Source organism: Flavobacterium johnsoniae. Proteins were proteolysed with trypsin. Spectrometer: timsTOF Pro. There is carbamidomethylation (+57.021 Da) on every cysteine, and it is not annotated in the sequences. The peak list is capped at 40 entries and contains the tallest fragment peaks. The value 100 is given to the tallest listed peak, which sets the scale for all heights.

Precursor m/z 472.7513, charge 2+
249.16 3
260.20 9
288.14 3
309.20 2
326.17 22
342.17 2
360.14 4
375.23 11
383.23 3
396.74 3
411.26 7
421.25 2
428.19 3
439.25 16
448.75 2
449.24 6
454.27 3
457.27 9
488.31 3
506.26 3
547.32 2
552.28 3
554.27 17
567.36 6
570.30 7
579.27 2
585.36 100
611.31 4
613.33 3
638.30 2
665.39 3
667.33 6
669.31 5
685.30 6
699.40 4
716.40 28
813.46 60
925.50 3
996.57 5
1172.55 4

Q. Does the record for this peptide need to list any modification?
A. No, there is none to report.

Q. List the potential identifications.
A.
1. MPMPIDLK, probability 99%

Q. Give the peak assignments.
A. y2 (260.20), internal-PID (326.17), b3 (360.14), y3 (375.23), y4 (488.31), internal-PMPID (554.27), y5-18 (567.36), y5 (585.36), b6 (685.30), y6 (716.40), y7 (813.46)

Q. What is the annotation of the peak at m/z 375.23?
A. The peak at m/z 375.23 is assigned to y3, which represents the last 3 residues (DLK), charge 1+.

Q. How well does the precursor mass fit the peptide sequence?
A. That is an error of +1.0 ppm, since the calculated m/z is 472.7508.